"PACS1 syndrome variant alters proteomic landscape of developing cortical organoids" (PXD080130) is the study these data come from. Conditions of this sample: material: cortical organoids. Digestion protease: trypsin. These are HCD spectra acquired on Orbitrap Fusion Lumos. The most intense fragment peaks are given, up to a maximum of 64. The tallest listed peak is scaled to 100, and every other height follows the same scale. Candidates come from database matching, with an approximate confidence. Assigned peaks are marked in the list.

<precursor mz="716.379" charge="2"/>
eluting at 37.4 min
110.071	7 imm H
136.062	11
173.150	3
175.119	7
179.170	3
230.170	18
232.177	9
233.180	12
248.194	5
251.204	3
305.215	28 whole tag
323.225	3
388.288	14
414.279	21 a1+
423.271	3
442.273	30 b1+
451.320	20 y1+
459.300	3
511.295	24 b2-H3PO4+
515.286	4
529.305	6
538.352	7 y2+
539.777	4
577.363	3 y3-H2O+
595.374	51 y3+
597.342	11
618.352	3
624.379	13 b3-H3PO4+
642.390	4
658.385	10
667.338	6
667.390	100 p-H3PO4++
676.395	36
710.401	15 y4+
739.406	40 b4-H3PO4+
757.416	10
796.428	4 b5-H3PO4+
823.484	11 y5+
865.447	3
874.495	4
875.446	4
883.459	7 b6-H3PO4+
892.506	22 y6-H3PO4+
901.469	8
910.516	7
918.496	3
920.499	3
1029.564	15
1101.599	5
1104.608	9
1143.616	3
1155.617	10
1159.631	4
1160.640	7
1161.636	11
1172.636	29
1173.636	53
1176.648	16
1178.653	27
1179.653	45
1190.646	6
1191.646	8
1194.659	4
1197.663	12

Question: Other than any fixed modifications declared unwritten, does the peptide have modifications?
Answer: Yes, it has a TMTpro tag on the N-terminus, phosphorylation on S2 and a TMTpro tag on K7.

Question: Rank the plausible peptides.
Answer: (tmtpro)-HS(ph)LDGSK(tmtpro)
Reliability: 99%
Lower-ranked matches: none in contention